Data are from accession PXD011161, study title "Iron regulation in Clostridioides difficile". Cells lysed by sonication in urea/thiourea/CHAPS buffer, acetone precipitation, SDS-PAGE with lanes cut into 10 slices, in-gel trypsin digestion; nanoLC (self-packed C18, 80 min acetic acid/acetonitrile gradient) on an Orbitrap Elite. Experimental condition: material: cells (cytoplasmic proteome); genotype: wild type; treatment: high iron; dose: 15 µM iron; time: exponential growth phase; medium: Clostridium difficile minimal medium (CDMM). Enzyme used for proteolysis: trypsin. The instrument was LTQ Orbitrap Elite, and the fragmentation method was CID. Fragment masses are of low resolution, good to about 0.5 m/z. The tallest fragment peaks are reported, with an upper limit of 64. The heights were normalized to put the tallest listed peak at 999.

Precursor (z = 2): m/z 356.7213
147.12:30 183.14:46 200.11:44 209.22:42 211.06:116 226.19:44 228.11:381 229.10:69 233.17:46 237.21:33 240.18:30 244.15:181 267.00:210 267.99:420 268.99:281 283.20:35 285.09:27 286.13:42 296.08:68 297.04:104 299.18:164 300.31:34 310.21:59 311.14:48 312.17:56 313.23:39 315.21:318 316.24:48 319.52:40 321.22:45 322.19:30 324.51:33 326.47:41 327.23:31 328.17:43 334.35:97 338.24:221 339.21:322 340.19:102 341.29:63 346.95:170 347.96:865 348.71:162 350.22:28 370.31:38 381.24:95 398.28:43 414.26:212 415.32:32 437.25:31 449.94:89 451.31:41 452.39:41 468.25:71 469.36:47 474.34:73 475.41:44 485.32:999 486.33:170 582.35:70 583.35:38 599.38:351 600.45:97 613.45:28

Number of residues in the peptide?
Number of residues: 7.

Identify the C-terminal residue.
Lysine, written K.

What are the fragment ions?
147.12 -> y1; 200.11 -> a2; 211.06 -> b2-NH3; 226.19 -> y2-H2O; 228.11 -> b2; 244.15 -> y2; 299.18 -> b3; 315.21 -> y3; 347.96 -> parent-H2O^2+; 381.24 -> b4-NH3; 398.28 -> b4; 414.26 -> y4; 415.32 -> y4 isotope; 451.31 -> b5-H2O; 468.25 -> y5-NH3; 485.32 -> y5; 486.33 -> y5 isotope; 582.35 -> y6-NH3; 599.38 -> y6; 600.45 -> y6 isotope

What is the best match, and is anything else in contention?
* INAVAPK, 99%